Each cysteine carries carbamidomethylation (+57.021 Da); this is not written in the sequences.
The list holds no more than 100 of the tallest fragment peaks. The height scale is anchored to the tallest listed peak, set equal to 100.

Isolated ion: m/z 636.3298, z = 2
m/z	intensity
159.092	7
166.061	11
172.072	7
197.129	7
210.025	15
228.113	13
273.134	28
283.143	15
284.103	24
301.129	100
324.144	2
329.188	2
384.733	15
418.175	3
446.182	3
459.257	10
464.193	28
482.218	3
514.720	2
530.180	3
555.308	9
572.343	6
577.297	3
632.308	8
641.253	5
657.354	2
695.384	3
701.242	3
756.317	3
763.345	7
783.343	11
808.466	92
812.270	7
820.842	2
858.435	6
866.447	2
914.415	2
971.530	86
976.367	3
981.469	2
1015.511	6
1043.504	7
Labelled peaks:
273.134  a2+
301.129  b2+
446.182  b3-H2O+
464.193  b3+
555.308  y6+
808.466  y8+
971.530  y9+
1015.511  a9+
1043.504  b9+
Proposed peptide: YHYPRPATGPL
Match confidence: highly likely
PTMs: none
Molecular formula: C60H86N16O15
Calculated monoisotopic mass: 1270.6459 Da
Error: -0.6 ppm
Bonds covered: 4 of 10
Protein: Uncharacterized protein (LOC106570873, A0ABM3CXL7)
Position in protein: 2616-2626
Order taken from the database: Y1-H2, P4-R5, P6-G9, P10-L11

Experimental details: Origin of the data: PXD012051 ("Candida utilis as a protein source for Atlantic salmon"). Species sampled: Salmo salar. Plasma diluted to 40 µg protein, in-solution trypsin digestion, ZipTip C18 cleanup; nanoLC on 50 cm Acclaim PepMap C18 coupled to Q Exactive, DDA top-10 HCD, label-free MS1 quantification with MaxQuant. The sample: material: blood plasma. Proteins were subjected to digestion with trypsin. Acquired on Q Exactive.